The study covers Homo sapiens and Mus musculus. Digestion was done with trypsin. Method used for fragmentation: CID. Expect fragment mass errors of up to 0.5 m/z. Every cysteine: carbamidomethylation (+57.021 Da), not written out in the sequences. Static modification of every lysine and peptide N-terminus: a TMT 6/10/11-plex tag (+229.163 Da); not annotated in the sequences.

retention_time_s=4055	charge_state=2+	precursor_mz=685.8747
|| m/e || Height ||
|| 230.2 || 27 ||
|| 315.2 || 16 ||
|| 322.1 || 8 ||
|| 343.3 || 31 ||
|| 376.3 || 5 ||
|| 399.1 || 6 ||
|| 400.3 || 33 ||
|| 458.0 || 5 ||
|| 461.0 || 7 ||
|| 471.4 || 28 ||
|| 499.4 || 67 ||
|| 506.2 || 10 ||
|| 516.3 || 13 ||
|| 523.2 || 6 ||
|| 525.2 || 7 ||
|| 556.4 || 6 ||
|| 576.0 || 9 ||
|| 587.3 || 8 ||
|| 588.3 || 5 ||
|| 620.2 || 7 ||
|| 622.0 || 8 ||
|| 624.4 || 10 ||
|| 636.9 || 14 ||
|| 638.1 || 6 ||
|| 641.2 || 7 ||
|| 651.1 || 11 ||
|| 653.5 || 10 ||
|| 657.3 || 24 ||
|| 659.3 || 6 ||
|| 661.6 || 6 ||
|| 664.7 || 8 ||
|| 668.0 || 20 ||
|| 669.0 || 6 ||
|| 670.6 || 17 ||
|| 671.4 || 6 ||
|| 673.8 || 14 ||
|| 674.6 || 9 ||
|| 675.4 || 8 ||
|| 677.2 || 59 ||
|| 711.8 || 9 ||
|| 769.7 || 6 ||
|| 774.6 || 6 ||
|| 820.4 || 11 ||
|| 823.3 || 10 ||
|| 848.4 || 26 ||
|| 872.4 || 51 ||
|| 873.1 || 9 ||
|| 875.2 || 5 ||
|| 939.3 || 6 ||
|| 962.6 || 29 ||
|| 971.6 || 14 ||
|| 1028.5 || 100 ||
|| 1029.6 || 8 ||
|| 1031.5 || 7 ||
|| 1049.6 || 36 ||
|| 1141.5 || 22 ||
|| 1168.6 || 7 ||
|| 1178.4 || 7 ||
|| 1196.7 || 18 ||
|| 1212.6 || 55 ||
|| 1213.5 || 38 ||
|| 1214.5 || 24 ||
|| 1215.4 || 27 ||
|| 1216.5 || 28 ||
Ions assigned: 322.1 y2 +FR; 872.4 y6; 971.6 y7 +V; 1028.5 y8 +G; 343.3 b1 +L; 400.3 b2 +G; 499.4 b3 +V; 962.6 b6 +WYN; 1049.6 b7 +S; 1196.7 b8 +F; 1031.5 b7-H2O; 315.2 a1; 471.4 a3; 677.2 precursor-H2O(2+); 1029.6 y8 isotope
Peptide call: LGVWYNSFR
Conf.: 0.99
Modified residues: only the fixed ones | Calculated monoisotopic mass: 1369.7346 Da | Error: +0.2 ppm | Matched intensity: 45% | Residues the ladder does not order: W4-N6